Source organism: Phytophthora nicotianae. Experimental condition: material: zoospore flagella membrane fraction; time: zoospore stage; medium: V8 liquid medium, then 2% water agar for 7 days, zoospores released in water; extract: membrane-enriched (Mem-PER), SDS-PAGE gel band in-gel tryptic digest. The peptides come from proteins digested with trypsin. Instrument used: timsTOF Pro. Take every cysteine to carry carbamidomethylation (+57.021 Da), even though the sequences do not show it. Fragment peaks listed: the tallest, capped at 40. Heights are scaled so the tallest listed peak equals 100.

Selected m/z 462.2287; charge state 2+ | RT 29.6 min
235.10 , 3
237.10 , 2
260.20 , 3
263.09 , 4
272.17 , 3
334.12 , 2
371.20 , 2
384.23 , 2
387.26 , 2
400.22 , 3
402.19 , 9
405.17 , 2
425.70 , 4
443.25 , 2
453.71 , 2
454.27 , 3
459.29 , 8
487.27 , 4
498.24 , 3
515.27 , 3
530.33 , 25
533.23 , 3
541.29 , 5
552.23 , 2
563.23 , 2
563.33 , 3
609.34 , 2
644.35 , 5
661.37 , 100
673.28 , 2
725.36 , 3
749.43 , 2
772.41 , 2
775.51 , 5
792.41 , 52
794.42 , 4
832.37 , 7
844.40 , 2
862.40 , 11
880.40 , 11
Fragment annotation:
260.20,y2
459.29,y4
530.33,y5
661.37,y6
792.41,y7
263.09,b2
644.35,y6-NH3
453.71,prec-NH3 2+
384.23,AAQI internal
Proposed peptide: MMMAAQIK [99%]
Calculated monoisotopic mass: 922.4439 Da | Intensity explained: 64% | Backbone bonds with an ion: 5 of 7 | Specificity: one end was not made by the enzyme | Order taken from the database: A5-Q6, I7-K8